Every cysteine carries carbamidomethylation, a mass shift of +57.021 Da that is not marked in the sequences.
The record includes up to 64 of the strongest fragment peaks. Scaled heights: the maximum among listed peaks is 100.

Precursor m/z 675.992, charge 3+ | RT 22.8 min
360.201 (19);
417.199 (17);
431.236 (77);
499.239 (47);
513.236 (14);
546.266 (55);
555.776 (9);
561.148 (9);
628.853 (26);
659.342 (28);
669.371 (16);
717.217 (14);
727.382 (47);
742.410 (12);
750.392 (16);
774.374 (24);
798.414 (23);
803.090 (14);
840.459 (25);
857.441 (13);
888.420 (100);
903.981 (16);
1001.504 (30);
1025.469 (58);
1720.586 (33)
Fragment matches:
360.20	y4
431.24	y5
546.27	y6
659.34	y7
774.37	y8
888.42	y9
1001.50	y10
1025.47	b8
513.24	b8 2+
Best hit: KGKMCCLFINDLDAGAGR
Assignment confidence: probable, 90%
Other candidates: none found
PTMs: only the fixed ones; Chemical formula: C84H140N26O26S3; Measured neutral mass: 2024.954 Da; Residues the ladder does not order: K1-F8, G15-R18

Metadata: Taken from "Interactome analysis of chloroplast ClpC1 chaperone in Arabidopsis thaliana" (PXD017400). The sample derives from Arabidopsis thaliana. Experimental condition: material: rosette leaf, StrepTactin affinity eluate. Proteolysis: trypsin. Instrument = Q Exactive.